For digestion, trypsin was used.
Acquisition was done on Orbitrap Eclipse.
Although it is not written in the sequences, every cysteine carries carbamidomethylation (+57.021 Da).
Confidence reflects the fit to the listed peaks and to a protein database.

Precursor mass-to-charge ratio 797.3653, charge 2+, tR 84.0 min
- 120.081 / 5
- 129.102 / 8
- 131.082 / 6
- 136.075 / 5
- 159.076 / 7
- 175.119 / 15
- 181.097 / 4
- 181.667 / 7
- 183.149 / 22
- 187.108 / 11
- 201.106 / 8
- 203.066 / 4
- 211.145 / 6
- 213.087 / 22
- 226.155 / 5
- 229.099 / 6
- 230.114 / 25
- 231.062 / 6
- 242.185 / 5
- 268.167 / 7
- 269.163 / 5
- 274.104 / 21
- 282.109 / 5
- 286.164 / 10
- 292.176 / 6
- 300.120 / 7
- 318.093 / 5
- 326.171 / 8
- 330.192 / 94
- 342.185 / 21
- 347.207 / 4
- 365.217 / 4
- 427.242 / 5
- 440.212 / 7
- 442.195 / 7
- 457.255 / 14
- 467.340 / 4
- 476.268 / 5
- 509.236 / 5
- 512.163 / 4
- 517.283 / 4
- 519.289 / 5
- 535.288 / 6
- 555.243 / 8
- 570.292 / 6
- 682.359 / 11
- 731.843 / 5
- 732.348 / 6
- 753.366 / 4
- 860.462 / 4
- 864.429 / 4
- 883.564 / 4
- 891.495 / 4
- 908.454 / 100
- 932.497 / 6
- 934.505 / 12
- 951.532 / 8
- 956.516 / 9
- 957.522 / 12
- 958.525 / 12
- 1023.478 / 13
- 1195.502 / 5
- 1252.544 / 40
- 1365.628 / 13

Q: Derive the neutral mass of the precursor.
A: 1592.716 Da, i.e. (m/z − 1.00728) × 2.

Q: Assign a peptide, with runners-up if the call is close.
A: MPLGGDDPEYTAATR
Confidence in the match: high
Other contenders: none found

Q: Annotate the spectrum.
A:
- 136.08: immonium Y
- 175.12: y1
- 201.11: a2
- 229.10: b2
- 268.17: int(PLG)
- 342.19: b3
- 347.21: y3
- 440.21: int(PLGGD)
- 519.29: y5
- 555.24: int(PLGGDD)
- 682.36: y6
- 731.84: y14++
- 732.35: y14++ M+1
- 908.45: y8
- 1023.48: y9
- 1252.54: y12
- 1365.63: y13

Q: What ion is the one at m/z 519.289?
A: mz=519.289; ion=y5; description=the last 5 residues (TAATR), charge 1+